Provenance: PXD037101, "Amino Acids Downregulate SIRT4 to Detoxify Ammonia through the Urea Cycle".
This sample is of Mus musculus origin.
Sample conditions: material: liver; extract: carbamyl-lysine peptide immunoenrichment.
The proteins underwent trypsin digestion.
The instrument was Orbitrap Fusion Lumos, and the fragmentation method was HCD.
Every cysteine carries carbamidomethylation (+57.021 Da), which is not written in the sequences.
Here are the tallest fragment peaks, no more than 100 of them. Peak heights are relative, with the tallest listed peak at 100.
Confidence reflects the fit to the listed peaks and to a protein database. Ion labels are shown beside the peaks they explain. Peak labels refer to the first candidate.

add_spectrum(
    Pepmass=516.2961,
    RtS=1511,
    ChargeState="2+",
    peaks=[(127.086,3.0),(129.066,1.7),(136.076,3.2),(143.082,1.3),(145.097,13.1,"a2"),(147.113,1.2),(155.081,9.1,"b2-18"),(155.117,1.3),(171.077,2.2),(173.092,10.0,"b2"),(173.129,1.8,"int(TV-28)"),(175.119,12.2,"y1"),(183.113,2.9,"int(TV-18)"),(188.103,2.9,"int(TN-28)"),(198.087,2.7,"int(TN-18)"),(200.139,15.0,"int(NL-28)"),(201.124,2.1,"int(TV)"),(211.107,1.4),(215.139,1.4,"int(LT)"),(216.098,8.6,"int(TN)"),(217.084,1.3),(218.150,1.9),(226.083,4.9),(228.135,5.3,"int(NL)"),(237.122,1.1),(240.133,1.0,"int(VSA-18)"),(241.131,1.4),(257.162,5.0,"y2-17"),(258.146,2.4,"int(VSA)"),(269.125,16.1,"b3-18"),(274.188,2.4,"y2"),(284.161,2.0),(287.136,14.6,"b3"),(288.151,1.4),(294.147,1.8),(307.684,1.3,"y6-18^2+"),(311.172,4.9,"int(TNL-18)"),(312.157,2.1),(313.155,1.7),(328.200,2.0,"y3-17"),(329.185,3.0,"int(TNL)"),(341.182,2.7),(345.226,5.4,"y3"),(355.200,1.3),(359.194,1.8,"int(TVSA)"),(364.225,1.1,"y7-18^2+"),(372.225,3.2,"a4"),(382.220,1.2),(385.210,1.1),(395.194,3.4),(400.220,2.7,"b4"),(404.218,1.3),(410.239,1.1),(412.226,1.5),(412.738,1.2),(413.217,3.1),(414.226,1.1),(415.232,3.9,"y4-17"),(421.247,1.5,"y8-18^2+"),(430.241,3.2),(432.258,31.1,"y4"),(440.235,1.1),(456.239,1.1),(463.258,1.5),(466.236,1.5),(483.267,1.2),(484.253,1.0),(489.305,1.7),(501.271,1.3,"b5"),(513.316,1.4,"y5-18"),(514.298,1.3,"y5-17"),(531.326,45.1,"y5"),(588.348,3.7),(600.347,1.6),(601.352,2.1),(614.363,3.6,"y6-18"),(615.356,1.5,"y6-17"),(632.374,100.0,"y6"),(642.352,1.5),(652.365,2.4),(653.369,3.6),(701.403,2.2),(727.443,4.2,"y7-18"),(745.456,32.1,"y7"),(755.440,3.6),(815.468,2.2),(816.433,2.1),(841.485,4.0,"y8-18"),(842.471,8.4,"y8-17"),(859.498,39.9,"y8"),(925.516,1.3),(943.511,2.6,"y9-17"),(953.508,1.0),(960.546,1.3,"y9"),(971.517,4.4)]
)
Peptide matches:
1) ATNLTVSAVR | very strong
Modified residues: none; Formula: C43H78N14O15; Calculated mass: 1030.5771 Da; Error: +0.5 ppm; Cleavages seen: 9 of 9; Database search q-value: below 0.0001; Organism: Mus musculus; Stretches of unproven order: none